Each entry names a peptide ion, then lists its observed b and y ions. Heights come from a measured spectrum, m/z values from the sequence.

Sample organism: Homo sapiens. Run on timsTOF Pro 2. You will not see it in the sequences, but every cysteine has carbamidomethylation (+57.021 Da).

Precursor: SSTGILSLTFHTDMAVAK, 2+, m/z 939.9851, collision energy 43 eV
218.150; I=0.40 = y2 | 317.218; I=0.28 = y3 | 333.140; I=0.52 = b4 | 388.255; I=0.28 = y4 | 446.225; I=1.00 = b5
519.296; I=0.54 = y5 | 559.309; I=0.60 = b6 | 634.323; I=0.32 = y6 | 646.341; I=0.84 = b7 | 735.371; I=0.41 = y7
759.425; I=0.32 = b8 | 860.472; I=0.70 = b9 | 872.429; I=0.48 = y8 | 1019.498; I=0.29 = y9 | 1120.546; I=0.28 = y10
1144.600; I=0.13 = b11 | 1233.630; I=0.83 = y11 | 1245.647; I=0.17 = b12 | 1320.662; I=0.76 = y12 | 1360.674; I=0.88 = b13
1433.746; I=0.13 = y13 | 1562.752; I=0.34 = b15 | 1661.820; I=0.13 = b16

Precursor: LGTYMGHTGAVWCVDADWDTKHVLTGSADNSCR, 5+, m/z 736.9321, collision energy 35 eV
422.182; I=0.84 = y3 | 495.229; I=1.00 = b10++ | 536.225; I=0.15 = y4 | 544.763; I=0.90 = b11++ | 637.803; I=0.89 = b12++
651.252; I=0.31 = y5 | 722.289; I=0.15 = y6 | 767.352; I=0.31 = b14++ | 773.376; I=0.64 = y14++ | 809.321; I=0.67 = y7
830.889; I=0.73 = y15++ | 866.342; I=0.43 = y8 | 918.414; I=0.12 = b9 | 923.929; I=0.85 = y16++ | 967.390; I=0.33 = y9
981.442; I=0.28 = y17++ | 989.451; I=0.68 = b10 | 1016.961; I=0.12 = y18++ | 1074.474; I=0.44 = y19++ | 1080.474; I=0.28 = y10
1088.519; I=0.67 = b11 | 1124.008; I=0.70 = y20++ | 1179.542; I=0.33 = y11 | 1204.024; I=0.85 = y21++ | 1297.063; I=0.81 = y22++
1316.601; I=0.15 = y12

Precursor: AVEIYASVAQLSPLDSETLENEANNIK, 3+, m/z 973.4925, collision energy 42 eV
413.239; I=0.89 = b4 | 488.283; I=0.53 = y4 | 559.320; I=0.40 = y5 | 573.293; I=0.37 = y10++ | 688.362; I=0.29 = y6
795.386; I=0.60 = y14++ | 802.405; I=1.00 = y7 | 931.448; I=0.64 = y8 | 1044.532; I=0.15 = y9 | 1145.620; I=0.64 = b11
1374.682; I=0.34 = y25++

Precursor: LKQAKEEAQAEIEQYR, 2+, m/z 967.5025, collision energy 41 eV
466.241; I=1.00 = y3 | 569.377; I=0.29 = b5 | 837.410; I=0.55 = y6 | 908.447; I=0.26 = y7 | 1026.558; I=0.26 = b9

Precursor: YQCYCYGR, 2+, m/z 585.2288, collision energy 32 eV
292.129; I=0.57 = b2 | 395.204; I=0.06 = y3 | 452.160; I=0.20 = b3 | 555.234; I=0.58 = y4 | 718.298; I=1.00 = y5
878.328; I=0.80 = y6 | 1006.387; I=0.17 = y7

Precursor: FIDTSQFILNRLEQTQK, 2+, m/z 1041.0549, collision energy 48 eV
376.187; I=0.62 = b3 | 376.219; I=0.85 = y3 | 477.234; I=0.72 = b4 | 504.278; I=0.43 = y4 | 564.266; I=0.21 = b5
692.325; I=1.00 = b6 | 1129.632; I=0.77 = y9 | 1242.716; I=0.21 = y10 | 1335.706; I=0.47 = b11 | 1389.785; I=0.19 = y11
1448.790; I=0.42 = b12

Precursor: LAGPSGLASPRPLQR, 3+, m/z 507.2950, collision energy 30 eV
339.203; I=0.12 = b4 | 426.235; I=0.37 = b5 | 427.254; I=0.55 = y7++ | 462.772; I=0.29 = y8++ | 513.314; I=0.27 = y4
519.314; I=0.15 = y9++ | 547.825; I=0.53 = y10++ | 591.341; I=0.92 = y11++ | 596.340; I=0.15 = b7 | 639.867; I=0.53 = y12++
668.378; I=1.00 = y13++ | 673.383; I=0.26 = b14++ | 703.897; I=0.26 = y14++ | 766.468; I=0.58 = y6 | 853.500; I=0.33 = y7

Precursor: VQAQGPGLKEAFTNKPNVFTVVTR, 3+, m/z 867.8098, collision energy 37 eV
299.171; I=0.46 = b3 | 375.235; I=0.75 = y3 | 427.230; I=0.55 = b4 | 474.303; I=0.49 = y4 | 484.251; I=0.55 = b5
516.795; I=0.94 = y9++ | 575.351; I=0.26 = y5 | 580.843; I=0.72 = y10++ | 688.388; I=0.25 = y12++ | 722.420; I=0.27 = y6
785.423; I=0.49 = b15++ | 821.488; I=0.61 = y7 | 926.010; I=0.23 = y16++ | 1008.547; I=0.24 = b10 | 1014.039; I=0.43 = b19++
1032.584; I=0.47 = y9 | 1059.589; I=0.31 = y19++ | 1079.584; I=0.68 = b11 | 1088.100; I=1.00 = y20++ | 1152.129; I=0.76 = y21++
1187.647; I=0.10 = y22++ | 1226.653; I=0.30 = b12 | 1251.677; I=0.44 = y23++ | 1327.700; I=0.46 = b13 | 1375.769; I=0.24 = y12
1441.743; I=0.55 = b14 | 1569.838; I=0.29 = b15

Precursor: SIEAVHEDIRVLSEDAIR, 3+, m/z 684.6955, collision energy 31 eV
330.166; I=0.36 = b3 | 359.240; I=0.07 = y3 | 401.203; I=0.29 = b4 | 500.271; I=0.07 = b5 | 529.801; I=0.07 = y9++
586.343; I=0.94 = y10++ | 637.330; I=0.08 = b6 | 643.857; I=0.22 = y11++ | 690.342; I=0.48 = y6 | 708.378; I=0.21 = y12++
766.373; I=0.07 = b7 | 776.908; I=1.00 = y13++ | 803.426; I=0.14 = y7 | 826.442; I=0.40 = y14++ | 861.960; I=0.21 = y15++
881.400; I=0.42 = b8 | 882.942; I=0.28 = b16++ | 902.494; I=0.18 = y8 | 926.482; I=0.64 = y16++ | 939.484; I=0.06 = b17++
994.484; I=0.13 = b9 | 1171.679; I=0.17 = y10 | 1249.654; I=0.06 = b11

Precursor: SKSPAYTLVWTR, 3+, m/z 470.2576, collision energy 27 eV
276.167; I=0.38 = y2 | 303.166; I=0.48 = b3 | 337.703; I=0.36 = y5++ | 462.246; I=0.55 = y3 | 471.256; I=0.21 = b5
561.314; I=1.00 = y4 | 634.320; I=0.31 = b6 | 674.398; I=0.25 = y5 | 735.367; I=0.08 = b7 | 848.451; I=0.28 = b8
947.520; I=0.30 = b9

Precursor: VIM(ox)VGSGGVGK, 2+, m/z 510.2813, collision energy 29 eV
303.203; I=0.20 = y3 | 360.195; I=0.26 = b3 | 360.224; I=0.21 = y4 | 417.246; I=0.36 = y5 | 504.278; I=0.13 = y6
561.299; I=1.00 = y7 | 603.317; I=0.22 = b6 | 660.367; I=0.56 = y8 | 807.403; I=0.38 = y9 | 920.487; I=0.21 = y10

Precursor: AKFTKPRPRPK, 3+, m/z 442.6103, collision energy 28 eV
244.166; I=0.04 = y2 | 347.208; I=0.17 = b3 | 375.740; I=0.25 = y6++ | 439.788; I=0.29 = y7++ | 490.312; I=0.04 = y8++
497.319; I=0.22 = y4 | 541.833; I=0.25 = b9++ | 563.846; I=1.00 = y9++ | 627.893; I=0.28 = y10++ | 750.473; I=0.12 = y6

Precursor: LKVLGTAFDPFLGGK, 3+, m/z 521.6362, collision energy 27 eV
261.156; I=0.24 = y3 | 261.158; I=0.24 = y5++ | 309.684; I=0.31 = y6++ | 341.255; I=0.20 = b3 | 367.198; I=0.16 = y7++
374.240; I=0.26 = y4 | 454.339; I=0.22 = b4 | 521.308; I=0.29 = y5 | 612.408; I=0.27 = b6 | 618.361; I=1.00 = y6
683.445; I=0.34 = b7 | 733.388; I=0.27 = y7 | 880.456; I=0.32 = y8 | 945.540; I=0.09 = b9